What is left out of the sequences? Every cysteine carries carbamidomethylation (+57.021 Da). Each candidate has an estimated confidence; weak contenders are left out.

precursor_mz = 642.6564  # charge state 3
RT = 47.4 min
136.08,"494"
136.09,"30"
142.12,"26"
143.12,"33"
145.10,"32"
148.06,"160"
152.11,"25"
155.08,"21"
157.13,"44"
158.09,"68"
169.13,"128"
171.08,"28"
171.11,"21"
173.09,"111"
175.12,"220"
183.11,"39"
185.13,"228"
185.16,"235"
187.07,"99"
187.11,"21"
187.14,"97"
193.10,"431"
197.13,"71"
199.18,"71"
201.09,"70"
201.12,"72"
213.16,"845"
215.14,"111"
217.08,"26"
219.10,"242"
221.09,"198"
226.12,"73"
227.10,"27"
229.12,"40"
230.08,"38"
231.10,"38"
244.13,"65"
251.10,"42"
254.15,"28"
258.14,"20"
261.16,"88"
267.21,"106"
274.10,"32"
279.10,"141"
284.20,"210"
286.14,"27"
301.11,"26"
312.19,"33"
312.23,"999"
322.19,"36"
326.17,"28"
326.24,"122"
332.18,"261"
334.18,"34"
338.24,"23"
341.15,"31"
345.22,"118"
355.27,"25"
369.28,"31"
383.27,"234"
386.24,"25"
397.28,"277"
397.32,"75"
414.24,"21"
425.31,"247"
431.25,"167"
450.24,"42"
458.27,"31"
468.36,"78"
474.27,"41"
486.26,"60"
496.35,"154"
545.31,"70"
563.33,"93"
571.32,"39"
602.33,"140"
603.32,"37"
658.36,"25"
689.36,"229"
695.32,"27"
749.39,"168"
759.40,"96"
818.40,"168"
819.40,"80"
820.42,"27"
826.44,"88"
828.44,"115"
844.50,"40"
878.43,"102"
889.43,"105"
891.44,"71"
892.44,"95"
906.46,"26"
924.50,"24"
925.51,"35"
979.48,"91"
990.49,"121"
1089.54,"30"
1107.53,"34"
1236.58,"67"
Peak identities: Imm-Y = 136.08; y7 = 689.36; y1 = 175.12; y8 = 818.40; y6 = 602.33; y10 = 990.49; y3 = 345.22; b2 = 215.14; y9 = 889.43; a2 = 187.14; b8-H2O = 819.40; b2-H2O = 197.13; y5 = 545.31; y1-NH3 = 158.09; y4 = 474.27; int. SEG = 274.10; y11 = 1089.54
Plausible peptides:
#1 LTSEGYSVVTAESGAEGLR - fairly high
Calculated mass: 1924.9378 Da
Explained intensity: 20%
Backbone bonds with an ion: 11 of 18
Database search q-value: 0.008
Stretches of unproven order: L1-T2, S3-V8, G17-L18

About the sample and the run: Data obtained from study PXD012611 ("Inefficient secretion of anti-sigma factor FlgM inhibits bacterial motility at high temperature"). Material from Escherichia coli was analysed. Experimental condition: run type: fraction series; material: cells; pool: peptides of all growth temperatures (37°C and 42°C); extract: high pH reversed-phase peptide fraction. Proteins were subjected to digestion with trypsin. The mass spectrometer used for acquisition was Q Exactive.